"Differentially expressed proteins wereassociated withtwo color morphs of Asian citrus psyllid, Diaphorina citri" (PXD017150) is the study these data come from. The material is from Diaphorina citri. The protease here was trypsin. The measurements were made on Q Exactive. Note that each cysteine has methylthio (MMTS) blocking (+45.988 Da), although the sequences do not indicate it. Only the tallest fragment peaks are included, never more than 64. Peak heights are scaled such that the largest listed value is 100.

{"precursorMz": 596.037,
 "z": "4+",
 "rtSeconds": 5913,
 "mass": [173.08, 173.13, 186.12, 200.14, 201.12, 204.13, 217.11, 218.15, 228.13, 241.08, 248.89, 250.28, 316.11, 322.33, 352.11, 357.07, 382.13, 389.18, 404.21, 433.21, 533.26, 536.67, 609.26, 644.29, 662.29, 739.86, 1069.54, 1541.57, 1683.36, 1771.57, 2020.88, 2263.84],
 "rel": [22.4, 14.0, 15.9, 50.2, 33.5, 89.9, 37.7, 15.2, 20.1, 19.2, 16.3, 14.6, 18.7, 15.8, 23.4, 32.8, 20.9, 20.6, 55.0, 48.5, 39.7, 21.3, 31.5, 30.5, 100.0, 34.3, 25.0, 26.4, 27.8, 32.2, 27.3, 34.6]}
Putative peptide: NLEHDIDNIREQLEEEAEGK
How sure: very likely
Also possible: none found
Mods: none
Molecular formula: C98H157N29O40
Monoisotopic mass: 2380.1143 Da
Intensity explained: 43%
Cleavages seen: 6 of 19
Protein: Myosin heavy chain, muscle-like (LOC103520899, A0A3Q0JGS7)
Residues: 295-314
Species: Diaphorina citri
Measured neutral mass: 2380.119 Da
Identified fragments:
y2 204.13
y4 404.21
y5 533.26
y6 662.29
b2 228.13
b5 609.26
y2-H2O 186.12
y6-H2O 644.29
a2 200.14